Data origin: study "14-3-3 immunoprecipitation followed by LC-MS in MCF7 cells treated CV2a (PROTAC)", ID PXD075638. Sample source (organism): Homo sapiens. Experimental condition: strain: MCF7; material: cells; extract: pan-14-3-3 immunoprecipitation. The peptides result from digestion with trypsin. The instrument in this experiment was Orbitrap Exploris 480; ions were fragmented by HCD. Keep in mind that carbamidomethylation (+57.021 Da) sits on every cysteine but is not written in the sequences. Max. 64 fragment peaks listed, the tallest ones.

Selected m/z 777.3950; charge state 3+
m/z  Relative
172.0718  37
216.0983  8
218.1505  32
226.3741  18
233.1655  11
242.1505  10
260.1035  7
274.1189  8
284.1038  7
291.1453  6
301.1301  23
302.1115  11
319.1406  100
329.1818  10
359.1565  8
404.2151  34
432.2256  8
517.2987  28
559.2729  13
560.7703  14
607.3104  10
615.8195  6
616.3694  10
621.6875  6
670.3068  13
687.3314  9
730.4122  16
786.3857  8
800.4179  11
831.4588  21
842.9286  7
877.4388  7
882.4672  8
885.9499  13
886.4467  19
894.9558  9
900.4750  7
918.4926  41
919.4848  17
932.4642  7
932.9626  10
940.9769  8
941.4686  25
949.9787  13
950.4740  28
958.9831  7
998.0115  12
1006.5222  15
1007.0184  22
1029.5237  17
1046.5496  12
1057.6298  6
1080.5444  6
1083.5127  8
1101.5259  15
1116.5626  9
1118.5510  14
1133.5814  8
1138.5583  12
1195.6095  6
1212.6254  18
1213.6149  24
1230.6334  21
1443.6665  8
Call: NGFIQS(-18.01)LKDDPSQSTNVLGEAK
Reliability: outside chance
Other possibilities: NGFIQSLKDD(-18.01)PSQSTNVLGEAK (outside chance); NGFIQSLKD(-18.01)DPSQSTNVLGEAK (outside chance)
These differ only in where the modification sits.
Organism: Staphylococcus aureus
Interpreted peaks, taking the likeliest candidate: 172.0718 [b2] | 216.0983 [internal-SQ] | 218.1505 [y2] | 242.1505 [internal-IQ] | 291.1453 [a3] | 301.1301 [b3-H2O] | 302.1115 [b3-NH3] | 319.1406 [b3] | 329.1818 [y3-H2O] | 359.1565 [internal-KDD] | 404.2151 [y4] | 432.2256 [b4] | 517.2987 [y5] | 607.3104 [y12-NH3++] | 615.8195 [y12++] | 616.3694 [y6] | 730.4122 [y7] | 786.3857 [y15-NH3++] | 831.4588 [y8] | 842.9286 [y16-NH3++] | 877.4388 [y17-NH3++] | 885.9499 [y17++] | 886.4467 [y17++ 13C] | 900.4750 [y9-H2O] | 918.4926 [y9] | 940.9769 [y18-H2O++] | 941.4686 [y18-NH3++] | 949.9787 [y18++] | 950.4740 [y18++ 13C] | 998.0115 [y19-NH3++] | 1006.5222 [y19++] | 1007.0184 [y19++ 13C] | 1029.5237 [y10-NH3] | 1046.5496 [y10] | 1083.5127 [b10-NH3] | 1116.5626 [y11-NH3] | 1133.5814 [y11] | 1212.6254 [y12-H2O] | 1213.6149 [y12-NH3] | 1230.6334 [y12] | 1443.6665 [y14-NH3]